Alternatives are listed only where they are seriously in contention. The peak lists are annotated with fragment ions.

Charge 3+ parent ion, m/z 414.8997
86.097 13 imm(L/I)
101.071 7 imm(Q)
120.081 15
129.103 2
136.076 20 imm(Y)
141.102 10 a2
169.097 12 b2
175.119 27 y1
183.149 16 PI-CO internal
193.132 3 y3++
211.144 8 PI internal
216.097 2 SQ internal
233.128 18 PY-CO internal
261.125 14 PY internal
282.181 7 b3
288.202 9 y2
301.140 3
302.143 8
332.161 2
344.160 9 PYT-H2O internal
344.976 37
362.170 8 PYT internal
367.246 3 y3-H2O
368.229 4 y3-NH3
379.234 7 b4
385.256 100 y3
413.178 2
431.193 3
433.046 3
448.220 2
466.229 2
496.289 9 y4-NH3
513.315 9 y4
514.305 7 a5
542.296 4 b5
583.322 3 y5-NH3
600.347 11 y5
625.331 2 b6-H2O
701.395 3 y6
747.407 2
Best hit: APIPYTSQPLR
Certainty: 99%
Chemical formula: C57H91N15O16; Matched intensity: 81%; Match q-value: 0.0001; Precursor neutral mass: 1241.677 Da; Residues whose order the peaks leave open: A1-P2

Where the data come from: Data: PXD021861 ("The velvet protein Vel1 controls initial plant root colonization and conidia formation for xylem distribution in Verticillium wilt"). Taxon: Verticillium dahliae JR2. Conditions of this sample: strain: JR2; material: mycelium; medium: potato dextrose medium; time: 72 h growth; extract: GFP-Trap affinity pull-down. Proteolysis: trypsin. Run on Q Exactive HF. Charge deconvolution was applied to those fragments whose charge was readable.